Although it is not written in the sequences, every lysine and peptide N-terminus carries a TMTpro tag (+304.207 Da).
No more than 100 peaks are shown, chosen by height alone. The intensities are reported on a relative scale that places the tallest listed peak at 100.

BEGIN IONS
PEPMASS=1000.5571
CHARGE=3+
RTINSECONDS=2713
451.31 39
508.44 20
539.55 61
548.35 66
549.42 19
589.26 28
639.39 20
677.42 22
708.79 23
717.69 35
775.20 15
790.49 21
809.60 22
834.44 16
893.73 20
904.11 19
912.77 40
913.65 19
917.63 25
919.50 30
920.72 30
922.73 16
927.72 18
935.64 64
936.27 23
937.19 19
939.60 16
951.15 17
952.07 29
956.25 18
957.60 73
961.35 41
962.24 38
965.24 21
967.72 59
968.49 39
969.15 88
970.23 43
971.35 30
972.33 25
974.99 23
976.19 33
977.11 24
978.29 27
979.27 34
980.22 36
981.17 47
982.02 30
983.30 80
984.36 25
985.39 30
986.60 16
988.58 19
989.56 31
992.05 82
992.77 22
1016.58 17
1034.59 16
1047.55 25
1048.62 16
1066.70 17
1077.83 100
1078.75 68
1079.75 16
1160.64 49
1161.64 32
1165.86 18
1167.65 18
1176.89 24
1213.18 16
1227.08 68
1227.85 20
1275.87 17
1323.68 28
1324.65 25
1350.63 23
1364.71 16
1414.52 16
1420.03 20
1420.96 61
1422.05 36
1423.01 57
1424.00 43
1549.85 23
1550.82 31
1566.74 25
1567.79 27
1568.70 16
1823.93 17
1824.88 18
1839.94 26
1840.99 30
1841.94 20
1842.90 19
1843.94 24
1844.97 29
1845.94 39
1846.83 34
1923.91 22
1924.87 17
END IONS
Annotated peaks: 451.31 = y1, 539.55 = y4(2+), 548.35 = y2 or b2, 677.42 = b3, 717.69 = y7(2+) or b9-H2O(2+), 790.49 = b4, 912.77 = b12(2+), 919.50 = b5, 1047.55 = b6, 1048.62 = b6+i, 1077.83 = y4, 1078.75 = y4+i, 1160.64 = b7, 1161.64 = b7+i, 1176.89 = y5, 1227.08 = y15(2+) or b15(2+), 1323.68 = b8, 1324.65 = b8+i, 1566.74 = b10, 1567.79 = b10+i, 1823.93 = b12, 1824.88 = b12+i, 1839.94 = y10, 1840.99 = y10+i
First choice: NEELEQLYQDQEVPKPK
Confidence: almost certain
Theoretical neutral mass: 2998.6433 Da
Error: +2.1 ppm
Intensity explained: 29%
Bond coverage: 10 of 16
Protein: Pyridoxine-5'-phosphate oxidase (PNPO, Q9NVS9)
Neutral mass: 2998.649 Da
Order not fixed by the main ion series: N1-E3, Q9-D10, Q11-E12, P14-P16

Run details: The sample originates from Homo sapiens. Trypsin digestion with RapiGest, TMTpro 16plex labelling, C18 SPE, Accucore150 column 180 min gradient, Orbitrap Fusion Lumos, MS3 TMT with real-time search. Sample conditions: strain: HEK293T; material: cultured cells; extract: AHA-labelled newly synthesized proteins, streptavidin enrichment. Digest: trypsin. Mass spectrometer Orbitrap Fusion Lumos, fragmentation CID. Fragment m/z values are accurate only to about 0.5.